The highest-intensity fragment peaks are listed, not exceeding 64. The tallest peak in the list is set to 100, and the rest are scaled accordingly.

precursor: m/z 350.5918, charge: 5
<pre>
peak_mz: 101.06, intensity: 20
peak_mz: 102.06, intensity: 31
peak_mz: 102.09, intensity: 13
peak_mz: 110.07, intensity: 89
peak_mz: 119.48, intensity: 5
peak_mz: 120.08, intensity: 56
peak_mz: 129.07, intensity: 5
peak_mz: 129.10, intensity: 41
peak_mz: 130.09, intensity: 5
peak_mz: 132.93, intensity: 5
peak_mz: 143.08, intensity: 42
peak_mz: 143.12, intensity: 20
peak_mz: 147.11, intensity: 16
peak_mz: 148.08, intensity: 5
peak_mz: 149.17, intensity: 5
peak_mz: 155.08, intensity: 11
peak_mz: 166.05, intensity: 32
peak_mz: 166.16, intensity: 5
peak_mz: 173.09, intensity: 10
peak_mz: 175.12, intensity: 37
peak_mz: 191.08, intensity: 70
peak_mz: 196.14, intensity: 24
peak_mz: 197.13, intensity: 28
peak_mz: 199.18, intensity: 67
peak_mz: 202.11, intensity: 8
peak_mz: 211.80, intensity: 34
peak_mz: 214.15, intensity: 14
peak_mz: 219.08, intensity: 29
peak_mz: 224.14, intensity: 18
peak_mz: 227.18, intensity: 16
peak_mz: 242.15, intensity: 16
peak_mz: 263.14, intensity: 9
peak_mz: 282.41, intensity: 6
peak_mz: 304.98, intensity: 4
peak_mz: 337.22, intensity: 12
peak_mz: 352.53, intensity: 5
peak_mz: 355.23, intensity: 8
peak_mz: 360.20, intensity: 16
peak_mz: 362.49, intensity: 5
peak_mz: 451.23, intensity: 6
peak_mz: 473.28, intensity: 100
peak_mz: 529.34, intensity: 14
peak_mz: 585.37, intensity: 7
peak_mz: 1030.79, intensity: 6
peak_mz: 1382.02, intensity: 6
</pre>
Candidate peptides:
1) QLLEAGVHFGHQTRR, fairly high, 90%
Molecular formula: C76H121N27O21 | Monoisotopic mass: 1747.9230 Da | Intensity explained: 29% | Bonds covered: 4 of 14 | Protein's organism: Bacillus subtilis | Neutral mass: 1747.923 Da
Peak labels:
mz,ion
102.06,imm E
110.07,imm H
120.08,imm F
175.12,y1
214.15,a2
224.14,b2-H2O
242.15,b2
337.22,b3-H2O
355.23,b3
451.23,y7++

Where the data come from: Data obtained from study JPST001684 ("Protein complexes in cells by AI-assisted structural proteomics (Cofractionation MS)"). Species: Bacillus subtilis subsp. subtilis str. 168. Sample details: strain: 168. Proteins were proteolysed with trypsin. Recorded on Q Exactive.